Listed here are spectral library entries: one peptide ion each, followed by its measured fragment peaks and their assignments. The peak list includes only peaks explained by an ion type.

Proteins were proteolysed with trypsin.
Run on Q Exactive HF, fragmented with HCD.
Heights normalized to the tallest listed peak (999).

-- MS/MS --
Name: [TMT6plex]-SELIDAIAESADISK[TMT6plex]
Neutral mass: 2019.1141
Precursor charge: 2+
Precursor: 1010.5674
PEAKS
201.09 = 35 (AE internal), 229.12 = 46 (ID internal), 230.17 = 999 (whole tag), 289.21 = 91 (a1), 300.16 = 20 (IDA internal), 317.20 = 250 (b1), 376.28 = 537 (y1), 418.25 = 242 (a2), 428.23 = 47 (b2-18), 446.25 = 864 (b2),
463.31 = 347 (y2), 531.33 = 167 (a3), 559.33 = 523 (b3), 576.39 = 426 (y3), 644.42 = 64 (a4), 672.41 = 174 (b4), 691.42 = 72 (y4), 762.46 = 40 (y5), 787.44 = 552 (b5), 849.49 = 92 (y6),
858.48 = 227 (b6), 971.56 = 119 (b7), 1042.60 = 38 (b8), 1049.57 = 98 (y8), 1233.69 = 75 (y10)
ID confidence: confident